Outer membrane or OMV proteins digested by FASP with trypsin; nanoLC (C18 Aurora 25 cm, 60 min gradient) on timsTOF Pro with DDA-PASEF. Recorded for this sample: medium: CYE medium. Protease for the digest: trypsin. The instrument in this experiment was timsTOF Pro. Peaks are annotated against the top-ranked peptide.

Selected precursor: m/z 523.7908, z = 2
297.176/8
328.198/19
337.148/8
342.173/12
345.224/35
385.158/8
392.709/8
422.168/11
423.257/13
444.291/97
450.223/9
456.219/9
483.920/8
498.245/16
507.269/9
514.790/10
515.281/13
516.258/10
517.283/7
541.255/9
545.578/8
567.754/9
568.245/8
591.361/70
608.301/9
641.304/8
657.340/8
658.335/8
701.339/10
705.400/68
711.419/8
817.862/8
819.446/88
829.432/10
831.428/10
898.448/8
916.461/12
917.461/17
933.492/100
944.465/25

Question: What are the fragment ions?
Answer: 345.224 is y3 +GLR | 444.291 is y4 +V | 591.361 is y5 +F | 705.400 is y6 +N | 819.446 is y7 +N | 933.492 is y8 +N | 342.173 is b3 +LNN | 456.219 is b4 +N | 328.198 is y3-NH3 | 916.461 is y8-NH3 | 514.790 is parent-H2O++ | 515.281 is parent-NH3++

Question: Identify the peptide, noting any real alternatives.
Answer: LNNNFVGLR [very strong, 99%]

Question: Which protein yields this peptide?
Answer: Transporter (SAMN05444388_102590, A0A1M5JLB0), residues 59 to 67 (not unique: other genes encoding it, 1).

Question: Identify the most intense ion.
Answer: m/z 933.492 is assigned as y8, that is, the last 8 residues (NNNFVGLR), charge 1+.

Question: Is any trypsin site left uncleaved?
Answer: No missed cleavages.